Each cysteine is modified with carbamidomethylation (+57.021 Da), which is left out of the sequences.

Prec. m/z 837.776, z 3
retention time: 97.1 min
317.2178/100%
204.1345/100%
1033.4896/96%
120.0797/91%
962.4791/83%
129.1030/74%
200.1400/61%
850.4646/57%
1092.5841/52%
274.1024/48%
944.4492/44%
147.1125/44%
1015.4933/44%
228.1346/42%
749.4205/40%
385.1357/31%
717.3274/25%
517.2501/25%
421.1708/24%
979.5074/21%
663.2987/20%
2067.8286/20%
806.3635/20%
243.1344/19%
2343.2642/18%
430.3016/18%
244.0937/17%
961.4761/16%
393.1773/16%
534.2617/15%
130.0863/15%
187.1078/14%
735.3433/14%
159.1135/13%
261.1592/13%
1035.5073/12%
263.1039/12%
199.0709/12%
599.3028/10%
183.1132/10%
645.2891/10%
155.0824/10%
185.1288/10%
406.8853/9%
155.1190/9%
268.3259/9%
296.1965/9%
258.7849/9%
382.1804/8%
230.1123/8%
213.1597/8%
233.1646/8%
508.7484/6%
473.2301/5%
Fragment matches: 147.1125 -> y1+, 204.1345 -> y2+, 317.2178 -> y3+, 159.1135 -> y3++, 430.3016 -> y4+, 749.4205 -> y7+, 850.4646 -> y8+, 979.5074 -> y9+, 1092.5841 -> y10+, 228.1346 -> b2+, 599.3028 -> b5+, 1033.4896 -> b9+, 517.2501 -> b9++, 129.1030 -> y1-H2O+, 130.0863 -> y1-NH3+, 187.1078 -> y2-NH3+, 962.4791 -> y9-NH3+, 944.4492 -> b8-H2O+, 1015.4933 -> b9-H2O+, 200.1400 -> a2+, 185.1288 -> int(AL), 213.1597 -> int(VL), 233.1646 -> int(FI-CO), 243.1344 -> int(LE), 244.0937 -> int(NE), 261.1592 -> int(FI), 263.1039 -> int(FD), 274.1024 -> int(TGD), 421.1708 -> int(TGDF), 120.0797 -> F immonium
Ranked matches: {"NLKNEFDTALSSVLETGDFILGK": 0.99}
Modifications: none; Elemental formula: C112H179N27O38; Matched intensity: 79%; Cleavages seen: 11 of 22; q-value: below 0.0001; From protein: Pleiotropic regulatory protein (HMPREF9195_00283, A0AA87NSC9); Precursor neutral mass: 2510.306 Da; Order not shown by the fragments: N1-L2, K3-E5, F6-A9, L10-V13, G17-F19

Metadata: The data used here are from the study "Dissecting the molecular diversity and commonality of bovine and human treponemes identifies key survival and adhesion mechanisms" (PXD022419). Sample conditions: material: cell pellet. The sample was digested using trypsin. Mass spectrometer: Q Exactive.